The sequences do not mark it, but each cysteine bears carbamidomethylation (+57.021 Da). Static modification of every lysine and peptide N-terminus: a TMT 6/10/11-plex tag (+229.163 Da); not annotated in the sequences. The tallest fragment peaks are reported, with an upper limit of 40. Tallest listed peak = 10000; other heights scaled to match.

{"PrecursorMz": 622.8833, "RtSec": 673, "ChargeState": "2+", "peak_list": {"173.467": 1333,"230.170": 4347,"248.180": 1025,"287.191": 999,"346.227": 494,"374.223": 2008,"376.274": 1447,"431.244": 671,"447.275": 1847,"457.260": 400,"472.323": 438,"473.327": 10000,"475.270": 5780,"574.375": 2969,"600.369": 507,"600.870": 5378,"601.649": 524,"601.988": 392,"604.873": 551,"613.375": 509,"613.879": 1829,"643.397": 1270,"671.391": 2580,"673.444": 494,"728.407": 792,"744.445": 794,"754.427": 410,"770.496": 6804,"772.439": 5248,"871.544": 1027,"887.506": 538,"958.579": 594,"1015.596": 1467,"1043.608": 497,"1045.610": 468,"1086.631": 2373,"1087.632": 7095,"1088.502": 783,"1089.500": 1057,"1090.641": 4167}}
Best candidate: GSTPVTPK
Certainty: 99%
Modifications: only the fixed ones; Mass error: -1.7 ppm; Bond coverage: 7 of 7; From protein: Peroxidase (CTHT_0054130, G0SBM7); Organism: Chaetomium thermophilum; Precursor neutral mass: 1243.752 Da
Peak annotations:
376.27: y1
473.33: y2
574.38: y3
673.44: y4
770.50: y5
871.54: y6
958.58: y7
287.19: b1
374.22: b2
475.27: b3
671.39: b5
772.44: b6
457.26: b3-18
754.43: b6-18
346.23: a2
447.28: a3
643.40: a5
744.45: a6
613.88: precursor-18^2
230.17: tag ion

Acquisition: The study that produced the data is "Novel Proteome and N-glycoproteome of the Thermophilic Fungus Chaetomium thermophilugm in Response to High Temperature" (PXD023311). Sampled organism(s): Thermochaetoides thermophila. Experimental condition: strain: CGMCC 3.17990; material: mycelium; medium: CCM medium; time: 3 days growth; temperature: 30, 50 and 55 °C mixed in one TMT set; fraction: 12. Digest: trypsin. The instrument in this experiment was Q Exactive Plus; ions were fragmented by HCD.